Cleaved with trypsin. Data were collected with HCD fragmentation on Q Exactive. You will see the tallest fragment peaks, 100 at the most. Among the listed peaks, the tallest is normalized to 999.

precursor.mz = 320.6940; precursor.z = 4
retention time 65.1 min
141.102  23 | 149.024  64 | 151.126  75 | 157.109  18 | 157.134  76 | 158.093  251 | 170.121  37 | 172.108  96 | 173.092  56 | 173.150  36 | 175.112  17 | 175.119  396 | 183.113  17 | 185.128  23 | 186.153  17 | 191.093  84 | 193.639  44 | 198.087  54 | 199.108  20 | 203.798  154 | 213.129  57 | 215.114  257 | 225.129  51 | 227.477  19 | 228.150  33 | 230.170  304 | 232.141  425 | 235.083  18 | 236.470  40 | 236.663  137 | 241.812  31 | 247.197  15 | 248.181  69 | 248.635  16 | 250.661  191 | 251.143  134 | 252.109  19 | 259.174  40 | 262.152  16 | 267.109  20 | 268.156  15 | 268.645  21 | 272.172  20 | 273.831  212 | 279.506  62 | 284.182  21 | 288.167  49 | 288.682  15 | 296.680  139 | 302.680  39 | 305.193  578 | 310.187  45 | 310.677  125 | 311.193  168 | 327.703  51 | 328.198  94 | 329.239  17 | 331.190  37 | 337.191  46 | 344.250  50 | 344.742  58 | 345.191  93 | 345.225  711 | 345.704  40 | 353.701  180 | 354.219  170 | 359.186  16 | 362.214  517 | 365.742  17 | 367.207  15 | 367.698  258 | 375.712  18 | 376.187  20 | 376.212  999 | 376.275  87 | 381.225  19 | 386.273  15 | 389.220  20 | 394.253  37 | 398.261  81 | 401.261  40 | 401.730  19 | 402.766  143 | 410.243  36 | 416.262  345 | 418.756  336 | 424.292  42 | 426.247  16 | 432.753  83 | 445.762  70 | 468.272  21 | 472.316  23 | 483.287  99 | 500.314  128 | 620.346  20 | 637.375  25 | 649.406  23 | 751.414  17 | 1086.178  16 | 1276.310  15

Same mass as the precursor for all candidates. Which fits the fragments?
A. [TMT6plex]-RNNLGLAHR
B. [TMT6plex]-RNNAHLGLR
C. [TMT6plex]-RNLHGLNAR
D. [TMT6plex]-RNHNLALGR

Option D, [TMT6plex]-RNHNLALGR.

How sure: almost certain
Matched peaks:
157.11: y1-H2O
157.13: int. LA-CO
158.09: y1-NH3
175.12: y1
185.13: int. LA
193.64: b1++
213.13: b3+++
215.11: y2-NH3
230.17: intact tag
232.14: y2
250.66: b2++
251.14: b4+++
252.11: int. NH
310.19: b3-H2O++
310.68: b3-NH3++
328.20: y3-NH3
345.23: y3
367.21: b4-H2O++
367.70: b4-NH3++
376.21: b4++
386.27: b1
416.26: y4
432.75: b5++
468.27: b6++
472.32: a2
483.29: b2-NH3
500.31: b2
620.35: b3-NH3
637.38: b3
751.41: b4